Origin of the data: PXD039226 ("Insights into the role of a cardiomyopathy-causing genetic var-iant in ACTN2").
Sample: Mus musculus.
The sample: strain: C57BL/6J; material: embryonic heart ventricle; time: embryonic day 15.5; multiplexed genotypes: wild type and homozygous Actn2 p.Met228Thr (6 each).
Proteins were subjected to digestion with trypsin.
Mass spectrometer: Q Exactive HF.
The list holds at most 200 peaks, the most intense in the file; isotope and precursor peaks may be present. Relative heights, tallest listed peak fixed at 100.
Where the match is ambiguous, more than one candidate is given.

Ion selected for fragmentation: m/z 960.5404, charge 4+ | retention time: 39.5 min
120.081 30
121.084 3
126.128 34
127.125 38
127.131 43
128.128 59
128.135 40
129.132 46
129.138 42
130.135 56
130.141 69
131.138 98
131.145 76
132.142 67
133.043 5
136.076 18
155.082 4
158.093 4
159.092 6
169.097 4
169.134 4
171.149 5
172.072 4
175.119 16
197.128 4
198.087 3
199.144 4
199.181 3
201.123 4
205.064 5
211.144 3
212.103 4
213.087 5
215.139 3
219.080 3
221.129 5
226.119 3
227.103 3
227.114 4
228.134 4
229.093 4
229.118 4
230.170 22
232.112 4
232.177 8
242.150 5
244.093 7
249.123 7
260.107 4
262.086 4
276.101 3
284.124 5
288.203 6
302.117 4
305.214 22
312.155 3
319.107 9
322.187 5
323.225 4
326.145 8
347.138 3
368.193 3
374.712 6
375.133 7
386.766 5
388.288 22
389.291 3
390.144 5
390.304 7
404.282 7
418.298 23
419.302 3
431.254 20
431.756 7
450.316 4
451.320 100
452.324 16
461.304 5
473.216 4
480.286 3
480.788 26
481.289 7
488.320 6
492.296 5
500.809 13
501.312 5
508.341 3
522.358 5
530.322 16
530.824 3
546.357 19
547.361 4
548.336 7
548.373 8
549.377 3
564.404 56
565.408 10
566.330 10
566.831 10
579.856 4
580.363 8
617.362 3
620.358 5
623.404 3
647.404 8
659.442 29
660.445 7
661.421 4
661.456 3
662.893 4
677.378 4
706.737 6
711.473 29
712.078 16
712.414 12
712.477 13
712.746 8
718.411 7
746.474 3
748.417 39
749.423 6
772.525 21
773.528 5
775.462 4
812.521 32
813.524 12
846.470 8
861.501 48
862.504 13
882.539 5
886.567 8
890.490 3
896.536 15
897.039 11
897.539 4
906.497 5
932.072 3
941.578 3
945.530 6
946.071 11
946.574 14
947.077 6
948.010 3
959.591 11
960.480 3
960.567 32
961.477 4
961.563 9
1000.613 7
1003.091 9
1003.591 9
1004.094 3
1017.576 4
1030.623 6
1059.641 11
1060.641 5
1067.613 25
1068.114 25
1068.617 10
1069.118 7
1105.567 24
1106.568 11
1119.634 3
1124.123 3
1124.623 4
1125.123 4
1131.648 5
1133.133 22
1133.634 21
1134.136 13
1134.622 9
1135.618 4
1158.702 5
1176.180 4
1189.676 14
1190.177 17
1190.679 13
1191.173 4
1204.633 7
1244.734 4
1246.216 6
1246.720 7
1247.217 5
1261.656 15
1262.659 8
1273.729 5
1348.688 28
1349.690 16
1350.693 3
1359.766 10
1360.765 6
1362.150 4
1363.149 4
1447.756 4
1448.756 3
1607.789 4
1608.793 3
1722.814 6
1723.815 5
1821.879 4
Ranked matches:
#1 [+304.2071]-IQLINNMLDK[+304.2071]VNEMIIGGGM[+15.9949]AFTFLK[+304.2071] - 0.99
Mods: a TMTpro tag on the N-terminus, a TMTpro tag on K10, oxidation on M20 and a TMTpro tag on K26 | Chemical formula: C155[13C]21H291N35[15N]6O46S3 | Mass error: -1.5 ppm | Matched intensity: 64% | Bond coverage: 21 of 25 | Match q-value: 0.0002 | Taxon: Mus musculus | Measured neutral mass: 3838.132 Da | Stretches of unproven order: G17-M20, A21-F22
Identified fragments: y1 451.32 | reporter 131.14 | reporter 131.15 | reporter 130.14 | reporter 132.14 | reporter 128.13 | y2 564.40 | reporter 130.14 | reporter 129.13 | reporter 127.13 | reporter 129.14 | reporter 128.14 | reporter 127.13 | reporter 126.13 | y4 812.52 | imm(F) 120.08 | y3 711.47 | b3 659.44 | b13 2+ 1067.61 | b13 2+ 13C 1068.11 | b1 418.30 | cleaved tag 305.21 | b14 2+ 1133.13 | b14 2+ 13C 1133.63 | b4 772.53 | b2 546.36 | b15 2+ 13C 1190.18 | y1 13C 452.32 | b10 2+ 896.54 | b11 2+ 13C 946.57 | b15 2+ 1189.68 | b15 2+ 13C2 1190.68 | b14 2+ 13C2 1134.14 | y3 13C 712.48 | y4 13C 813.52 | b11 2+ 946.07 | b10 2+ 13C 897.04 | y2 13C 565.41 | b9 1359.77 | b13 2+ 13C2 1068.62 | b12 2+ 1003.09 | internal GGGM[+15.9949] 319.11 | b12 2+ 13C 1003.59 | internal DK[+304.2071]V 647.40 | b5 886.57 | internal DK[+304.2071] 548.34 | b6 1000.61 | internal NEM 375.13 | a1 390.30 | b16 2+ 13C 1246.72 | b3 13C 660.45 | b13 2+ 13C3 1069.12 | internal NE 244.09 | internal FT 249.12 | b16 2+ 1246.22 | y6 1030.62 | b9 13C 1360.77 | b11 2+ 13C2 947.08 | b4 13C 773.53 | b7 1131.65 | internal GM[+15.9949] 205.06 | internal FT-CO 221.13 | b16 2+ 13C2 1247.22 | internal QL 242.15 | b14-H2O 2+ 13C2 1125.12 | b14-H2O 2+ 13C 1124.62 | b2 13C 547.36 | internal LDK[+304.2071] 661.42 | internal LD-CO 201.12 | internal IN 228.13 | internal GGG 172.07 | b10 2+ 13C2 897.54 | internal GGM[+15.9949] 262.09 | b15 2+ 13C3 1191.17 | b8 1244.73 | internal LD 229.12 | internal INNM 473.22 | internal K[+304.2071]VNE 775.46 | internal NN 229.09 | b1 13C 419.30 | b12 2+ 13C2 1004.09 | b14-H2O 2+ 1124.12 | internal M[+15.9949]A 219.08 | y5-H2O 941.58 | imm(F) 13C 121.08 | internal GM[+15.9949]A 276.10